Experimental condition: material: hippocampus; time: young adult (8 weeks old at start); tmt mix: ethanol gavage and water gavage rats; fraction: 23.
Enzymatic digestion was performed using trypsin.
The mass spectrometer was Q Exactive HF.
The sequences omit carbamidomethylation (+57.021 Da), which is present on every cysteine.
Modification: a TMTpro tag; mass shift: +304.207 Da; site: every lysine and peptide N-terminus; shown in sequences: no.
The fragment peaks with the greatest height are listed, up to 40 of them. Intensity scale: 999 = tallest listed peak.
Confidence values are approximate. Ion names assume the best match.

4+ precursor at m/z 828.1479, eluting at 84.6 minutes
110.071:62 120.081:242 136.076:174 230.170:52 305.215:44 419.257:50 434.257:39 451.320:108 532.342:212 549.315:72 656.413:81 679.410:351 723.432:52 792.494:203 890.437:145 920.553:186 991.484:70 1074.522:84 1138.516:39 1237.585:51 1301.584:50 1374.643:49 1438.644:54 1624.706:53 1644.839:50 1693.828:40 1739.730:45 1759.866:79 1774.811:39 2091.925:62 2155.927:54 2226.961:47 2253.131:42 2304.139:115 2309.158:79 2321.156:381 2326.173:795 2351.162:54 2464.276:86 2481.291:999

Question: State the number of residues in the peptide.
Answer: Its length is 25 residues.

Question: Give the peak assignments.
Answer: [(549.315, "y4"), (890.437, "y7 +PED"), (991.484, "y8 +T"), (1138.516, "y9 +M(ox)"), (1301.584, "y10 +Y"), (1438.644, "y11 +H"), (1624.706, "y13 +GE"), (1739.730, "y14 +D"), (2155.927, "y18"), (2226.961, "y19 +A"), (419.257, "b1 +N"), (532.342, "b2 +I"), (679.410, "b3 +F"), (792.494, "b4 +L"), (920.553, "b5 +Q"), (1074.522, "y9-CH4SO"), (1237.585, "y10-CH4SO"), (1374.643, "y11-CH4SO"), (1774.811, "y15-CH4SO"), (2091.925, "y18-CH4SO"), (110.071, "imm H"), (120.081, "imm F"), (136.076, "imm Y"), (305.215, "tag ion")]

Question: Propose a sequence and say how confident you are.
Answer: NIFLQYASTEVDGEHYM(ox)TPEDFVQR (prob. 99%)

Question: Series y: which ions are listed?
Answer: y4, y7, y8, y9, y10, y11, y13, y14, y18 and y19.

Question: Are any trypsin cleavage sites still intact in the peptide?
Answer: None.

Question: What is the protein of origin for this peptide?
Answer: Electrogenic aspartate/glutamate antiporter SLC25A12, mitochondrial (Slc25a12, F1LX07), residues 18 to 42 (other genes whose proteins hold it: 1).